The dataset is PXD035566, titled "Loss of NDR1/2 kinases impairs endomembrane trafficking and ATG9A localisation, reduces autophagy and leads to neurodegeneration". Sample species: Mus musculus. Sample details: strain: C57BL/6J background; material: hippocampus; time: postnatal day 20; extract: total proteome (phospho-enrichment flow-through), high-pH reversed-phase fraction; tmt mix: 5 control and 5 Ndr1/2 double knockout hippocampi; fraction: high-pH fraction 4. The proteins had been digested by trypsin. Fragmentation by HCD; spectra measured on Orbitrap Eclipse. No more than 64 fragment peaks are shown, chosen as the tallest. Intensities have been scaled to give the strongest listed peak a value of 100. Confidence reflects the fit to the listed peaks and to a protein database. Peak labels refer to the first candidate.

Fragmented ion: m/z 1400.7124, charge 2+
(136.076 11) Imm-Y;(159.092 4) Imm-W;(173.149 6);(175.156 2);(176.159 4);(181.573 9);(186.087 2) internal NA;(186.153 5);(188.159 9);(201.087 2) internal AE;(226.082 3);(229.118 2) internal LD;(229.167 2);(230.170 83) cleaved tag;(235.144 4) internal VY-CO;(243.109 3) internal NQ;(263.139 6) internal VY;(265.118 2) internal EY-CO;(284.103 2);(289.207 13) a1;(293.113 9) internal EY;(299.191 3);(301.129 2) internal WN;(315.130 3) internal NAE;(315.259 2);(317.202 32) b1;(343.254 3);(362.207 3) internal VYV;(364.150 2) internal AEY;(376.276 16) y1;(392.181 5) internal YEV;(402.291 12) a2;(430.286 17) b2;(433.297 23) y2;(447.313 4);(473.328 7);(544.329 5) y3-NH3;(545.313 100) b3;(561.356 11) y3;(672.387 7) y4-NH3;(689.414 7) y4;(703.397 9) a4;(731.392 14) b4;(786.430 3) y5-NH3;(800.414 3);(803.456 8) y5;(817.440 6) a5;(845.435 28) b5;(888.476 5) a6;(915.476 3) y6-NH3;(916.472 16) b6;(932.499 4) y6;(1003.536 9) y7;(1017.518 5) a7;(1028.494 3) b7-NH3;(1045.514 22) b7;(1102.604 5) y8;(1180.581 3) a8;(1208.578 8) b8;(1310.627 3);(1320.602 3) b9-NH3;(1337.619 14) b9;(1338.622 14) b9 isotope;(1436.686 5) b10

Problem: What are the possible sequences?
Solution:
* (tmt)-SLDWNAEYEVYVVAENQQGK(tmt)	very strong, 99%

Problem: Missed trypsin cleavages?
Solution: No.